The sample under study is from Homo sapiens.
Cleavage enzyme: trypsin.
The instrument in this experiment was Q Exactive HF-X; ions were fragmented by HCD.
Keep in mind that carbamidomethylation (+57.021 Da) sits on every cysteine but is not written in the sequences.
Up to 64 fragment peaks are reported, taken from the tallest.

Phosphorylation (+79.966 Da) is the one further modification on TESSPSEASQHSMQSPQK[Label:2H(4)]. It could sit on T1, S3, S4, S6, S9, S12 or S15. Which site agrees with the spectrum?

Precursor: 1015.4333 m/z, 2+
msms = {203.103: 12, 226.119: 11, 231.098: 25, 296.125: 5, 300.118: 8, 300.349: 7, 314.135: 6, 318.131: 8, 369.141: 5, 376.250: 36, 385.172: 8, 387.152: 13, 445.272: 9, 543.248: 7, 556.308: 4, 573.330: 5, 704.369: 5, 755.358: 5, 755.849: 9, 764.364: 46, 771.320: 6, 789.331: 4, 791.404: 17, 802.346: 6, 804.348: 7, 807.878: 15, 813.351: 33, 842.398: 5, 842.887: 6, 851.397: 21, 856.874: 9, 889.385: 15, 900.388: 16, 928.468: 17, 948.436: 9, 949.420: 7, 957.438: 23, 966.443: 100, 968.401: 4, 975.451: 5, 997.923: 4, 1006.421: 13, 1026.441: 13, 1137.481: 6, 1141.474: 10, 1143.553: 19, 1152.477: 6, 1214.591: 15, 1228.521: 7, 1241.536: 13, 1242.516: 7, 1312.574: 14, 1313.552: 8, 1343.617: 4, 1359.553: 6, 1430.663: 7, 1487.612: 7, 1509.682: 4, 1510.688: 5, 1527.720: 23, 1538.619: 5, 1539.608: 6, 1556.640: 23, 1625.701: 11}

The modification resides on S15; written in full, TESSPSEASQHSMQS[Phospho]PQK[Label:2H(4)]. On the basis of y4 at 543.248, b12 at 1228.521 and b14 at 1487.612, the site that fits is S15, not S12. S15 accounts for y7 at 889.385, y8 at 1026.441 and b11 at 1141.474, which S9 cannot do. Evidence: y7 at 889.385, y8 at 1026.441 and y11 at 1312.574. Fits S15. Does not fit S6.

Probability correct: 99%
Annotated peaks: 966.443 precursor-H3PO4 2+ | 764.364 y14-H3PO4 2+ | 376.250 y3 | 813.351 y14 2+ | 231.098 b2 | 1556.640 b15-H3PO4 | 1527.720 y14-H3PO4 | 851.397 y16-H3PO4 2+ | 1143.553 y10-H3PO4 | 791.404 y7-H3PO4 | 928.468 y8-H3PO4 | 900.388 y16 2+ | 1214.591 y11-H3PO4 | 807.878 y15-H3PO4 2+ | 889.385 y7 | 1312.574 y11 | 387.152 b4-H2O | 1026.441 y8 | 1006.421 precursor-H2O 2+ | 1241.536 y10 | 203.103 a2 | 226.119 internal-PQ | 1625.701 y14 | 1141.474 b11 | 445.272 y4-H3PO4 | 856.874 y15 2+ | 385.172 internal-PSEA | 318.131 b3 | 300.118 b3-H2O | 1487.612 b14 | 543.248 y4 | 804.348 y14-H2O 2+ | 1228.521 b12 | 1430.663 y13-H3PO4 | 314.135 internal-PSE | 1137.481 y9-NH3 | 1359.553 b13 | 802.346 y6 | 771.320 b8-H2O | 704.369 y6-H3PO4 | 296.125 internal-PSE-H2O | 573.330 y5-H3PO4 | 789.331 b8 | 1343.617 y12-H3PO4